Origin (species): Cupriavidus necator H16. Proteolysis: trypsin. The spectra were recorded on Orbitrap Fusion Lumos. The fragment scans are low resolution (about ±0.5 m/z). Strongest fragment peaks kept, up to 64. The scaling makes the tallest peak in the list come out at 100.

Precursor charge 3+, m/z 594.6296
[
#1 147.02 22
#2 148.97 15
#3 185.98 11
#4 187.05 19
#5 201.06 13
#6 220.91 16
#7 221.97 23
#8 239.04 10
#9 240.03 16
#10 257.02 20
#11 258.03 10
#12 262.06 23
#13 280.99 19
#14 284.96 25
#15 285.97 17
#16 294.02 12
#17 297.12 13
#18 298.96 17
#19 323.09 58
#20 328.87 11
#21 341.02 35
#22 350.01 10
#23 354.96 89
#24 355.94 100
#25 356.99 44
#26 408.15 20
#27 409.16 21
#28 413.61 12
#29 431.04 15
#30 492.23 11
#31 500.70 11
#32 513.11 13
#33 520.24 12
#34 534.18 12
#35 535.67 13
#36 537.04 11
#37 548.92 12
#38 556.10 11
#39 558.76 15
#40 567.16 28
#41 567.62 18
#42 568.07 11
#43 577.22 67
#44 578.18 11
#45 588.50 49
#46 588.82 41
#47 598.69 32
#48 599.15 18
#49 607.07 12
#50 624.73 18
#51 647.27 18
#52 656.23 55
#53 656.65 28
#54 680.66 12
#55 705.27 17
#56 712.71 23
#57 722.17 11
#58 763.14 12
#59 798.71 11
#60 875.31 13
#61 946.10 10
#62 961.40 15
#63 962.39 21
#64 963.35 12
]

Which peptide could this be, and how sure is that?
QGATLDSM(+15.99)SGLKPAFDK 0.99

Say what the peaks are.
147.02 is y1, 262.06 is y2, 409.16 is y3, 577.22 is y5, 705.27 is y6, 962.39 is y9, 598.69 is y11 2+, 656.23 is y12 2+, 712.71 is y13 2+, 185.98 is b2, 257.02 is b3, 239.04 is b3-H2O, 240.03 is b3-NH3, 341.02 is b4-NH3, 588.50 is parent-H2O 3+, 578.18 is y5 isotope, 963.35 is y9 isotope

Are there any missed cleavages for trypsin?
No, none.

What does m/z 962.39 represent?
The ion observed at m/z 962.39 is y9. It represents the last 9 residues (SGLKPAFDK), charge 1+.

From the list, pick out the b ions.
b2 and b3.

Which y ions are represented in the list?
y1, y2, y3, y5, y6, y9, y11, y12 and y13.